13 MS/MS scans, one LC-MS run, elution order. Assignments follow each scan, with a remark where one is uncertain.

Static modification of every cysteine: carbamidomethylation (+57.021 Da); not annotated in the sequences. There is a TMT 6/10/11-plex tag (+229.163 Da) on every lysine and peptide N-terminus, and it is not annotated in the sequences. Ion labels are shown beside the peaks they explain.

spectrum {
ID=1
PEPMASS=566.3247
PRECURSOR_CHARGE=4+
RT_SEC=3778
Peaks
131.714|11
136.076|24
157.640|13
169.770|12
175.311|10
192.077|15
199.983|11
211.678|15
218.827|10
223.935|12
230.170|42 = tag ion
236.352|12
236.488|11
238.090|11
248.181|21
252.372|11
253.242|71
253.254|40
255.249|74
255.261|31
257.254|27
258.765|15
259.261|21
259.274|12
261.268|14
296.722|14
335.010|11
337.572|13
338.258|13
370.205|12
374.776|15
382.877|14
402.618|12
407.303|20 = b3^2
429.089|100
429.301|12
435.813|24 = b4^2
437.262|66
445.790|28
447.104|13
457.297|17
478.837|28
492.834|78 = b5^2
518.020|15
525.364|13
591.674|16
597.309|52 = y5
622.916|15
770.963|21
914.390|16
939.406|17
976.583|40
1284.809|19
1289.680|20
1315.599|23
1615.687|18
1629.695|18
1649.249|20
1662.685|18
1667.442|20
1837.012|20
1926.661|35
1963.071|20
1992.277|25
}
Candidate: KIIGNHSQTLDPNNPR - 0.35 or anything else - 0.65
Neutral mass: 2261.270 Da

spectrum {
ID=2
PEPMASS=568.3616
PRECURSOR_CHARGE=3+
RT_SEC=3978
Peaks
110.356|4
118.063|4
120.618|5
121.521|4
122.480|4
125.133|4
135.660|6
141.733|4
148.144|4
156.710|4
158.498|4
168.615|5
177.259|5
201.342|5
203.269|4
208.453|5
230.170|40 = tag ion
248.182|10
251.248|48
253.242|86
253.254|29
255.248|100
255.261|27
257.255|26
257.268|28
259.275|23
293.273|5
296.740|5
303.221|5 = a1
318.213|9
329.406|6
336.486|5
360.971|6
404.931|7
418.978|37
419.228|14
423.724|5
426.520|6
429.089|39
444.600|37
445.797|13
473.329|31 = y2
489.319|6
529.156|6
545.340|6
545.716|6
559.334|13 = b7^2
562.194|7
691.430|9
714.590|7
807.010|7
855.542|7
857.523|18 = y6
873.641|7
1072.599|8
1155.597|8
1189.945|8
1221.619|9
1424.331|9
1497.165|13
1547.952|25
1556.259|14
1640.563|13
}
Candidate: TSAKPSSIPK - 0.35 or anything else - 0.65
Neutral mass: 1702.063 Da

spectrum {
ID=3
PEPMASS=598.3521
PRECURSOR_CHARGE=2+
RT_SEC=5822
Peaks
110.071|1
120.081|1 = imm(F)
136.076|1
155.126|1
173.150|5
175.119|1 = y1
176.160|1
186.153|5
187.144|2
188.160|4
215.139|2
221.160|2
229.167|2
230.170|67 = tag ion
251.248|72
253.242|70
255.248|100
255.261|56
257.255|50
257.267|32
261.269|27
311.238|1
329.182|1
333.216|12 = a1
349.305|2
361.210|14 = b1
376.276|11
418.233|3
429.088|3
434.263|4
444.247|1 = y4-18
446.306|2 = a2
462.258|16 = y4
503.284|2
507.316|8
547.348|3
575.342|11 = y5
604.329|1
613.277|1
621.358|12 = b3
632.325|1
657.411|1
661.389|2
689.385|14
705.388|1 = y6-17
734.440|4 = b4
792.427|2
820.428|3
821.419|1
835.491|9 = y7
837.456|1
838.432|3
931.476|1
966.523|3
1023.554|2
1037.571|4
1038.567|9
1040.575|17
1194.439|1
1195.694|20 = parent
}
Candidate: MLFLSTVR - 0.25 or anything else - 0.75
Neutral mass: 1194.690 Da

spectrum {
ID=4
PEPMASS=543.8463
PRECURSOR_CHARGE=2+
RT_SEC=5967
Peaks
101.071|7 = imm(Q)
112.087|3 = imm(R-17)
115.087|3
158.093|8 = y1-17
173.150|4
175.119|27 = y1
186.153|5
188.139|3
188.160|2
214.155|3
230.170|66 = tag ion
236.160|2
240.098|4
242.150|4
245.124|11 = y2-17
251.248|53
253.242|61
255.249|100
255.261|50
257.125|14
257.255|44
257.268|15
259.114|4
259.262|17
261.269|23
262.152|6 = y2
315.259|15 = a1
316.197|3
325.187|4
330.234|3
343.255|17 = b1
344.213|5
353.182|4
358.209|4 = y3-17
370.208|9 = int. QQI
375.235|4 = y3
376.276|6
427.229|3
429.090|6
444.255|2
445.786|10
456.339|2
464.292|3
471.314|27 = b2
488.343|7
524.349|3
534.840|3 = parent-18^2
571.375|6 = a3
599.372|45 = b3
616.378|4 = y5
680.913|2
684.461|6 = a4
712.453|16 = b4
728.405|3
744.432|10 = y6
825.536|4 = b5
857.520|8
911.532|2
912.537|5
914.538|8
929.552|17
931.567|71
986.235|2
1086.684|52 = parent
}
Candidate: IQQILSR - 0.85 or anything else - 0.15
Source protein: allantoinase (A0A3Q2G0D7)
Neutral mass: 1085.678 Da

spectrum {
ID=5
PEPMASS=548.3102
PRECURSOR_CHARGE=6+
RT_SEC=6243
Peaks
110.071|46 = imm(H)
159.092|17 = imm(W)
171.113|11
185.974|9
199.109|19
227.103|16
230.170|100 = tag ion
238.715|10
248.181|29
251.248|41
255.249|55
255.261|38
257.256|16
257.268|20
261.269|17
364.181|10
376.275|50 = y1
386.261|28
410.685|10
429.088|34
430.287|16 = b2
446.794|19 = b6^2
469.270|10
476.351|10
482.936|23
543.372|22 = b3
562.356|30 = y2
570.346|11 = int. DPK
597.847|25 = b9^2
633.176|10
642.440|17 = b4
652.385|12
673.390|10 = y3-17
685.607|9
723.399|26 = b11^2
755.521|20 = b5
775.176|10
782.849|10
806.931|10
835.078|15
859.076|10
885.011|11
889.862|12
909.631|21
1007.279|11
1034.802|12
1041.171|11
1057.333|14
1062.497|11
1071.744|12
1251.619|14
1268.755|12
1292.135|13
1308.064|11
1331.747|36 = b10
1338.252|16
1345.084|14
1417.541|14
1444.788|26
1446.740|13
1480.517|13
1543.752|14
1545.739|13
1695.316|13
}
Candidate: SIIVLHACAHNPTGVDPKPEQWK - 0.90
Source protein: Aspartate aminotransferase (A0A3Q2FD41)
Neutral mass: 3283.818 Da

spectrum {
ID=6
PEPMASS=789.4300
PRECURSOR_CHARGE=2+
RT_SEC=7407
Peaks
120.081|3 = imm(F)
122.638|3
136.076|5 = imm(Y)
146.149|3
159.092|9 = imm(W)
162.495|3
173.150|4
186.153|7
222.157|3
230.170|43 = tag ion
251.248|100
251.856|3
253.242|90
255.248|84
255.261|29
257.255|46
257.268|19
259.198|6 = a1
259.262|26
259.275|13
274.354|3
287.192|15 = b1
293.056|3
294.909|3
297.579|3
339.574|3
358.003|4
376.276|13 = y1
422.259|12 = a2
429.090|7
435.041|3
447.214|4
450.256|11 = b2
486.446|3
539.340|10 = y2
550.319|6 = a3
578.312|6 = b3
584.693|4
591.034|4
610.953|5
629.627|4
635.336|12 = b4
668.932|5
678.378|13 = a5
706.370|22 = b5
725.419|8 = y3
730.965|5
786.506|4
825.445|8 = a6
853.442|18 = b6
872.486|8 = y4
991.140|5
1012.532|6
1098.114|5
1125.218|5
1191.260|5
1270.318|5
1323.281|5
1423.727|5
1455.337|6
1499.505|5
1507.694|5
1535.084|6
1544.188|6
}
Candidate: GYQGAFWYK - 0.99
Source protein: Microfibril associated protein 4 (A0A3Q2CUR8)
Neutral mass: 1576.845 Da

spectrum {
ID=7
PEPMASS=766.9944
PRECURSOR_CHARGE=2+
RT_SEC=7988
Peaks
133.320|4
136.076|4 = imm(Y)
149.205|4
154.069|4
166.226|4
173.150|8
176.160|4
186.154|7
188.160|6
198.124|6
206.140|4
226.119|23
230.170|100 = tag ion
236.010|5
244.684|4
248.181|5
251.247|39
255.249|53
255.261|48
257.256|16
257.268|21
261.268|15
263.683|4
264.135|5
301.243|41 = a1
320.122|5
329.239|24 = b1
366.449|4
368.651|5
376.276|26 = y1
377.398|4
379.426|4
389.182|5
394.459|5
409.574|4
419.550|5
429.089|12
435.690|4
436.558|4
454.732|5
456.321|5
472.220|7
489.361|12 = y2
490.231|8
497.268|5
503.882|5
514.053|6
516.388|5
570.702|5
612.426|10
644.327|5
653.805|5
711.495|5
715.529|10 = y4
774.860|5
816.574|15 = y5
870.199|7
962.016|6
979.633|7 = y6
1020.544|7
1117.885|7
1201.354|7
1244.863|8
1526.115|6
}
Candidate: VPQYTLIIK - 0.80 or anything else - 0.20
Neutral mass: 1531.974 Da

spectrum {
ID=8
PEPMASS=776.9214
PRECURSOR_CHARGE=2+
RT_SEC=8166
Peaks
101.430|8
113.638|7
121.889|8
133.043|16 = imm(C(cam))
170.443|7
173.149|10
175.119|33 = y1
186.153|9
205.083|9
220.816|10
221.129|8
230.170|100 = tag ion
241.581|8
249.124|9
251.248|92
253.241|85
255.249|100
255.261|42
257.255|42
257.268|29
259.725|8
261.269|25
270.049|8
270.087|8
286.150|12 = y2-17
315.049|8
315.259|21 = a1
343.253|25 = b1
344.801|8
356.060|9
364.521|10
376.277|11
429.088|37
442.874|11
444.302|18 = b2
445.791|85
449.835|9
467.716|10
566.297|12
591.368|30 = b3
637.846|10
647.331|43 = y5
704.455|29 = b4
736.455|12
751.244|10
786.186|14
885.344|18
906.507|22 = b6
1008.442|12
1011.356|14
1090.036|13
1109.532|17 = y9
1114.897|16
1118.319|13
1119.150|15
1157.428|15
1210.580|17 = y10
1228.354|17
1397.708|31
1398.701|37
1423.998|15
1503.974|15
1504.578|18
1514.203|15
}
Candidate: LTFLSDCIAQR - 0.85 or anything else - 0.15
Neutral mass: 1551.828 Da

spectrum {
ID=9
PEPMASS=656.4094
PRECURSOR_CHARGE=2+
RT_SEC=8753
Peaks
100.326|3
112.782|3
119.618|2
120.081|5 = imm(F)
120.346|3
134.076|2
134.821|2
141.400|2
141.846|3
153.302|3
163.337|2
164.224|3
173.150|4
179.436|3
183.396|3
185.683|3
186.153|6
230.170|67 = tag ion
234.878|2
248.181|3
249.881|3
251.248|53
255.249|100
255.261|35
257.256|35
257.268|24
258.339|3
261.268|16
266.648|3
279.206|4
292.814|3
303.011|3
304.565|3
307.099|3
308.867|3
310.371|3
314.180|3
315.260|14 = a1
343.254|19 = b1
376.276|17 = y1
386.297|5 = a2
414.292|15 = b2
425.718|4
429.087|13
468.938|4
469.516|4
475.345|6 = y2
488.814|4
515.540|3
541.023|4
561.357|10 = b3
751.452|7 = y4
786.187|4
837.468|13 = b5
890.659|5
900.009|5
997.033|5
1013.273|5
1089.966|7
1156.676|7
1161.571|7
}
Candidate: LAFFEVK - 0.60 or anything else - 0.40
Neutral mass: 1310.804 Da

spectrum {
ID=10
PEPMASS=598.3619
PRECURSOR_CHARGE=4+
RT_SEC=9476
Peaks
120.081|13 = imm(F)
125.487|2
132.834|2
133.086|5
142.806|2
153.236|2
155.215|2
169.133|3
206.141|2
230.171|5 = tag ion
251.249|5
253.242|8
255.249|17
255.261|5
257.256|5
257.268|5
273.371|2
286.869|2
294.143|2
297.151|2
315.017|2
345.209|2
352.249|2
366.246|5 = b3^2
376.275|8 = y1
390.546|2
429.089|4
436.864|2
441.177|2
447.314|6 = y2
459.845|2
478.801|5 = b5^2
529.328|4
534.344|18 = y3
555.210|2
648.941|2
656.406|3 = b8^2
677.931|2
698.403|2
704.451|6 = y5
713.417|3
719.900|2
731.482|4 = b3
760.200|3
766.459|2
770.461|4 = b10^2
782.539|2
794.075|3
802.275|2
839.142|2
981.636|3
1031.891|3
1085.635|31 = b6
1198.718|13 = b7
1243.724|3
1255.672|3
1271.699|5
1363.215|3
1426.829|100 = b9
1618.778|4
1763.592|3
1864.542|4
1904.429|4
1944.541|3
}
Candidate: SGKPQELLDIFGISAK - 0.99
Neutral mass: 2389.418 Da

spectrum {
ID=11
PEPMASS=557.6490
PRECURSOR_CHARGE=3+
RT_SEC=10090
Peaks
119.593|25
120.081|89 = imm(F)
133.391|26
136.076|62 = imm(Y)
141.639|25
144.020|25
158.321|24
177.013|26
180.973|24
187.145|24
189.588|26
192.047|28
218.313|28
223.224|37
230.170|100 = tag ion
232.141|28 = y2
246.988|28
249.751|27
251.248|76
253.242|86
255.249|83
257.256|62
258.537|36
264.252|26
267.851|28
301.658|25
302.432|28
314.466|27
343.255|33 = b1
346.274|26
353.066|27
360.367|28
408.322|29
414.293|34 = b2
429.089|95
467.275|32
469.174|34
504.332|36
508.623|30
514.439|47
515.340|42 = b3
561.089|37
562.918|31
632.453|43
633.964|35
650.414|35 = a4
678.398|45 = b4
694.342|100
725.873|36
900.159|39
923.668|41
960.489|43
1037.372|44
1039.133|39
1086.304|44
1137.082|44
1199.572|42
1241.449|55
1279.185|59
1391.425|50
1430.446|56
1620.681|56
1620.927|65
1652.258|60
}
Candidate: IATYITAFTLDGR - 0.90
Neutral mass: 1669.925 Da

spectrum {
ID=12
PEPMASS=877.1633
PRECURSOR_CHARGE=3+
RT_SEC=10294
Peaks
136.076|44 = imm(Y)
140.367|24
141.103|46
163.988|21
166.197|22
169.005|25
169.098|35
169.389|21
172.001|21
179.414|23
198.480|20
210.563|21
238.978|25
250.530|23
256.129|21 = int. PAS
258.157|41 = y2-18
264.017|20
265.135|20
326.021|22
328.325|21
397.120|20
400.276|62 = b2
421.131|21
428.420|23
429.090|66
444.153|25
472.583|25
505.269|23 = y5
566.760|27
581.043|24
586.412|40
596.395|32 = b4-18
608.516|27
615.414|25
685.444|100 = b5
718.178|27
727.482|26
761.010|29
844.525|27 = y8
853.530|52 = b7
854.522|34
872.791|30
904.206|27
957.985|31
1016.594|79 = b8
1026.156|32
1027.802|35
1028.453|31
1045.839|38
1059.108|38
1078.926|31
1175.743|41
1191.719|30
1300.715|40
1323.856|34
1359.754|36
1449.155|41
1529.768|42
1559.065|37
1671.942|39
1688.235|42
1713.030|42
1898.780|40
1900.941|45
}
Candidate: GIITAPAYPASEASLNIIITGATR - 0.90
Source protein: Hydroxysteroid (11-beta) dehydrogenase 1-like a (A0A3Q2EB19)
Neutral mass: 2628.468 Da

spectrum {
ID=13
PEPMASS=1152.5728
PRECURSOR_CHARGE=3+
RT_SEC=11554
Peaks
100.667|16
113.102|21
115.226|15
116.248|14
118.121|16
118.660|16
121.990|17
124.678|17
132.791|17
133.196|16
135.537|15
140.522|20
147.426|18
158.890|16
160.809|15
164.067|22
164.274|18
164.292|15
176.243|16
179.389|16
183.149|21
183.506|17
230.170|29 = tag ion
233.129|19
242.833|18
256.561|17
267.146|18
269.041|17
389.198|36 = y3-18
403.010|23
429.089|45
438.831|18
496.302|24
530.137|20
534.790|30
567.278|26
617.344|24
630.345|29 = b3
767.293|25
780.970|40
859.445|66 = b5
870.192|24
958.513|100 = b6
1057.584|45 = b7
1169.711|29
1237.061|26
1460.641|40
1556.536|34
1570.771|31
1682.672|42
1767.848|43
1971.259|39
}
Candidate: WVDTQVVLAMPYDTPIPGYMNNTVNTMR - 0.60 or anything else - 0.40
Neutral mass: 3454.697 Da

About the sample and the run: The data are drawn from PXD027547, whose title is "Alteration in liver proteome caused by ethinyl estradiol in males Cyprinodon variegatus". The sample is from Cyprinodon variegatus. Conditions of this sample: run type: fraction series; material: liver; sex: male; TMT mix: 5 ethinyl estradiol 100 ng/L pools and 5 solvent control (DMSO) pools; time: 7 days exposure. The protease here was trypsin. What were the spectra measured on? LTQ Orbitrap Elite.